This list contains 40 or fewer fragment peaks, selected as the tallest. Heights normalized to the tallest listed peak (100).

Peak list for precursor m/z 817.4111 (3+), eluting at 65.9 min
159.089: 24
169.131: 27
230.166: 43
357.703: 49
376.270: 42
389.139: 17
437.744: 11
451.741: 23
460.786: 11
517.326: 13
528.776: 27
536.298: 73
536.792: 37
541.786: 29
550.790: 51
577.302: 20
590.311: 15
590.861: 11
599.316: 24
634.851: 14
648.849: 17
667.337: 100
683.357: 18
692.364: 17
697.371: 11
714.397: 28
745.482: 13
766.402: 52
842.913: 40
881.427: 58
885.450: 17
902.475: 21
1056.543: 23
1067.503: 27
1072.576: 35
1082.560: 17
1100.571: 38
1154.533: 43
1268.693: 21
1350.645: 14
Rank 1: [+229.1629]-NRVDTSPTPVSWDVMC[+57.0215]K[+229.1629]
How sure: 99%
Close rivals: nothing close
Modified residues: a TMT 6/10/11-plex tag on the N-terminus, carbamidomethylation on C16 and a TMT 6/10/11-plex tag on K17 | Chemical formula: C100[13C]8H174N26[15N]2O32S2 | Calculated monoisotopic mass: 2449.2499 Da | Error: -15.7 ppm | Explained intensity: 81% | Bonds covered: 11 of 16 | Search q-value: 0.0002 | Order not fixed by the main ion series: N1-D4, T5-S6, P7-T8
Interpreted peaks:
* 667.337 = y3
* 536.298 = y2
* 881.427 = y5
* 766.402 = y4
* 550.790 = b8^2
* 357.703 = b4^2
* 1154.533 = y7
* 230.166 = tag ion
* 376.270 = y1
* 842.913 = b13^2
* 1100.571 = b8
* 1072.576 = a8
* 541.786 = b8-H2O^2
* 714.397 = b4
* 1067.503 = y6
* 159.089 = W immonium
* 599.316 = b9^2
* 451.741 = b6^2
* 902.475 = b6
* 683.357 = b11-H2O^2
* 692.364 = b11^2
* 1082.560 = b8-H2O
* 885.450 = b6-NH3
* 389.139 = int SWD
* 648.849 = b10^2
* 590.311 = b9-H2O^2
* 1350.645 = y9
* 697.371 = b4-NH3

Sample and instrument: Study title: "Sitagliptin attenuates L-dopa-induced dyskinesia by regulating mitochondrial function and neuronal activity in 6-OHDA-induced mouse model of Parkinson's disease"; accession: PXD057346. The sample was taken from Mus musculus. Sample conditions: run type: fraction series; material: striatum; mixed conditions: vehicle + L-dopa and sitagliptin + L-dopa; fraction: fraction 05. Peptides were generated by digestion with trypsin. Which instrument and fragmentation? Orbitrap Exploris 240 and HCD.